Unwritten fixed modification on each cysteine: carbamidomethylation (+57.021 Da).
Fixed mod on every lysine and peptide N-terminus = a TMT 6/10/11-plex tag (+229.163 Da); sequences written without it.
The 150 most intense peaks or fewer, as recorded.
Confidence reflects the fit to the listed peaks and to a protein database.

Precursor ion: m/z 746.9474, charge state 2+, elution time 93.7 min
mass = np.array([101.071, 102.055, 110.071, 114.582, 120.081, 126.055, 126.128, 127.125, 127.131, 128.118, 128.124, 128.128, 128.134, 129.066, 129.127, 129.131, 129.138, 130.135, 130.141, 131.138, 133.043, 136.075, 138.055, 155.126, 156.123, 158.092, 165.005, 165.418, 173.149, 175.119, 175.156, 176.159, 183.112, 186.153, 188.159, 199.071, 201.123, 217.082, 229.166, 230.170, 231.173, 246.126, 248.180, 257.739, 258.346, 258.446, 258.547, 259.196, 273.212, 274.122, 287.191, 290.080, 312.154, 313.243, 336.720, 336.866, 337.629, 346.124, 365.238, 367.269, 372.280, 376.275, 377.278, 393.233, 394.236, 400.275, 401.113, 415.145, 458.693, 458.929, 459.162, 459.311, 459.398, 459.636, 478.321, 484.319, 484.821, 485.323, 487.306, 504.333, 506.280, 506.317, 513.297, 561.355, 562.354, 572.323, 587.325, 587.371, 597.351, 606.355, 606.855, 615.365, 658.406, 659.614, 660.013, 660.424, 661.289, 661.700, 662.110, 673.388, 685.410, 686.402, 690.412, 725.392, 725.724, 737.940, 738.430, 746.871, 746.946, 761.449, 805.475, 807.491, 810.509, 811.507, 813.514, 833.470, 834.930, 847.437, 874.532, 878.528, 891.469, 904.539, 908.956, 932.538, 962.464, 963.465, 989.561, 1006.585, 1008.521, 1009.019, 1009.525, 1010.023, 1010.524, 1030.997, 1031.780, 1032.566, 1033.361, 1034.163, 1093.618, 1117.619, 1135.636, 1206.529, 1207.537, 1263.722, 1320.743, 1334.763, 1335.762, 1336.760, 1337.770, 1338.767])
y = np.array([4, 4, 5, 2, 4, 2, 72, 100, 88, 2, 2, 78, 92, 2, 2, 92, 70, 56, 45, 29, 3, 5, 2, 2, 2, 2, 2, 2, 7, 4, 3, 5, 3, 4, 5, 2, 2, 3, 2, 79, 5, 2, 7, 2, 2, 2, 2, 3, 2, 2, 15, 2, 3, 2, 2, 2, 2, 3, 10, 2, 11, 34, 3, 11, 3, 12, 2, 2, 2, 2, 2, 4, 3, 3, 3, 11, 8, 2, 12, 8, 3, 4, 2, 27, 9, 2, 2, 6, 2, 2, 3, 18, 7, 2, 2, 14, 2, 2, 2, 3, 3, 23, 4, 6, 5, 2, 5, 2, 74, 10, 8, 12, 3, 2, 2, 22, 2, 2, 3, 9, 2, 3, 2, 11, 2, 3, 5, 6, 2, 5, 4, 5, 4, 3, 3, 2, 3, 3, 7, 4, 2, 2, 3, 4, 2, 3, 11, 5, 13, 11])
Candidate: GLSQAFVGQK - 0.99
Formula: C62[13C]8H115N15[15N]2O18; Precursor error: -0.8 ppm; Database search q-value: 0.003; Taxon: Mus musculus; Neutral mass: 1491.880 Da; Cleavage: one end was not made by the enzyme; Order not fixed by the main ion series: none
Peak labels: 101.07 Imm-Q, 120.08 Imm-F, 126.13 reporter, 127.13 reporter, 127.13 reporter, 128.12 reporter, 128.13 reporter, 128.13 reporter, 129.13 reporter, 129.13 reporter, 129.14 reporter, 130.14 reporter, 130.14 reporter, 131.14 reporter, 183.11 LS-H2O internal, 201.12 LS internal, 230.17 tag ion, 231.17 tag ion isotope, 259.20 a_1, 287.19 b_1, 372.28 a_2, 376.28 y_1, 377.28 y_1 isotope, 400.28 b_2, 459.31 a_3, 487.31 b_3, 504.33 y_2, 561.36 y_3, 562.35 y_3 isotope, 587.37 a_4, 597.35 b_4-H2O, 615.37 b_4, 658.41 a_5, 660.42 y_4, 686.40 b_5, 737.94 parent-H2O^2+, 738.43 parent-NH3^2+, 746.95 parent^2+, 805.48 a_6, 807.49 y_5, 833.47 b_6, 878.53 y_6, 904.54 a_7, 932.54 b_7, 989.56 b_8, 1006.59 y_7, 1093.62 y_8, 1117.62 b_9

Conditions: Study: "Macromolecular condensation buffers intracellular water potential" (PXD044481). Sample organism: Mus musculus. Recorded for this sample: material: primary lung fibroblasts; tmt channels: control, hypoosmotic, hyperosmotic, low temperature, high temperature (duplicates) mixed in one run. Digestion was done with trypsin. Setup: Q Exactive, HCD.